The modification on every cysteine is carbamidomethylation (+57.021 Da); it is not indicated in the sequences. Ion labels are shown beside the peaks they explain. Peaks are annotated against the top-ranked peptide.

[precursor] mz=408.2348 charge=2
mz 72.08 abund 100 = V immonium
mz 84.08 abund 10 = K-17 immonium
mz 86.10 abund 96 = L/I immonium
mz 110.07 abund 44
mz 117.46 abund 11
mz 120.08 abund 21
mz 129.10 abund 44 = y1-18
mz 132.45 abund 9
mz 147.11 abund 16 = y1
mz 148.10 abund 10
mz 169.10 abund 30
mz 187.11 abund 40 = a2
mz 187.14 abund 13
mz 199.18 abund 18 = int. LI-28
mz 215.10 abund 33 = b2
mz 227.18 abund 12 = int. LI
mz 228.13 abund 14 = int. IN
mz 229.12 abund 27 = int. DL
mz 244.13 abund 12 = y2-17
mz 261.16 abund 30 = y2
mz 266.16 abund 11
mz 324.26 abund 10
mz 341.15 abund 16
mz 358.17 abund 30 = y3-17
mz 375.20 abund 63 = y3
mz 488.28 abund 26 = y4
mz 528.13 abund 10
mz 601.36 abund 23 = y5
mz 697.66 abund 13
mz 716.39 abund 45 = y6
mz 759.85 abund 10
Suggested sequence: VDLINNK
Probability: 99%
Close rivals: none in contention
Modified residues: none
Formula: C35H62N10O12
Error: +0.2 ppm
Cleavages seen: 6 of 6
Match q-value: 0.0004
Measured neutral mass: 814.455 Da

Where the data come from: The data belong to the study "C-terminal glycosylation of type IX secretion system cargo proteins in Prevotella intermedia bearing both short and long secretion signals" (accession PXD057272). Sample origin: Prevotella intermedia ATCC 25611 = DSM 20706. Recorded for this sample: strain: ATCC 25611; medium: brain-heart infusion and tryptic soy broth with hemin, vitamin K and cysteine; time: 24 h growth. Peptides were produced with trypsin as the protease. The peptides were measured on Orbitrap Fusion Lumos.